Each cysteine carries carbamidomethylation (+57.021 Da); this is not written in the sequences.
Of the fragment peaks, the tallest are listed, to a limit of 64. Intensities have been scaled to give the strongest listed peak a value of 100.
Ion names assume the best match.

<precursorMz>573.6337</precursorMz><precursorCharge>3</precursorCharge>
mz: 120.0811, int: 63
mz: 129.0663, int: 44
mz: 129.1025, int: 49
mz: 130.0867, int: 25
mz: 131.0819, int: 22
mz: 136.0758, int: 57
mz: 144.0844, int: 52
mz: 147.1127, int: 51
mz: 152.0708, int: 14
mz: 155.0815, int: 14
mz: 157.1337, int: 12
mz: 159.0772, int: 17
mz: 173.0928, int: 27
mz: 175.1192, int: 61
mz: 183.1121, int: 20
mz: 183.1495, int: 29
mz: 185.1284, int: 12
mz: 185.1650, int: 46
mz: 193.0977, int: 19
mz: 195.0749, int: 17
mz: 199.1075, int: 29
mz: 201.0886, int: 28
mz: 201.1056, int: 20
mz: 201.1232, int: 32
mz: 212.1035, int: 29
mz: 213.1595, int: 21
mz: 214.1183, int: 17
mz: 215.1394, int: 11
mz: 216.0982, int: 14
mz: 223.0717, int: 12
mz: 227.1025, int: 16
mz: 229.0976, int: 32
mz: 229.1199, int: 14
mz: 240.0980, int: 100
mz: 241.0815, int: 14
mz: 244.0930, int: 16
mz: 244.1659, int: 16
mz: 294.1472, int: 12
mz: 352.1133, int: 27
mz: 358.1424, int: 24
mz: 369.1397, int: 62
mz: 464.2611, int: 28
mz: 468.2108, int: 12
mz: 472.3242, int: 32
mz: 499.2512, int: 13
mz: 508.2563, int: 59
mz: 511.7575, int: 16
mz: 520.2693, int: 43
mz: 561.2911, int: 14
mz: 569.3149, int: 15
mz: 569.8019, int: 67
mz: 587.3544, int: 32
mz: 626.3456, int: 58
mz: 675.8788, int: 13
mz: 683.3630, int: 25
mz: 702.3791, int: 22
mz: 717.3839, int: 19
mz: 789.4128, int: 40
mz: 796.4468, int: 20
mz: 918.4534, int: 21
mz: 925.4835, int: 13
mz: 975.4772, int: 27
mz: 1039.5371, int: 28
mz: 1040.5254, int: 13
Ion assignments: y1 at 147.1127; y4 at 569.3149; y5 at 683.3630; y6 at 796.4468; y7 at 925.4835; y8 at 1039.5371; y8 2+ at 520.2693; y9 2+ at 569.8019; y10 2+ at 626.3456; y11 2+ at 675.8788; b2 at 240.0980; b3 at 369.1397; b4 at 468.2108; y1-H2O at 129.1025; y1-NH3 at 130.0867; y8-NH3 2+ at 511.7575; y9-NH3 2+ at 561.2911; b2-NH3 at 223.0717; b3-NH3 at 352.1133; a2 at 212.1035
Best candidate: [-17.0265]-QQEVIVNELNHREK
Confidence: 0.99
Elemental formula: C73H119N23O25
Monoisotopic mass: 1717.8747 Da
Intensity explained: 37%
Cleavages seen: 10 of 13
Protein's organism: Caenorhabditis elegans
Neutral mass: 1717.879 Da
Order not shown by the fragments: Q1-Q2, H11-E13

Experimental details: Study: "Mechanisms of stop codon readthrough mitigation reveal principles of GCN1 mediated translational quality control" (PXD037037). Species listed for the study: Caenorhabditis elegans and Homo sapiens. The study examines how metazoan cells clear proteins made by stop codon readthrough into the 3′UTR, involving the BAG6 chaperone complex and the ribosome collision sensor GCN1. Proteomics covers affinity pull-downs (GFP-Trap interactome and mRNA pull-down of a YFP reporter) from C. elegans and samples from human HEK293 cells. Protein digestion was performed with trypsin. The spectra come from Q Exactive HF, and fragmentation was by HCD.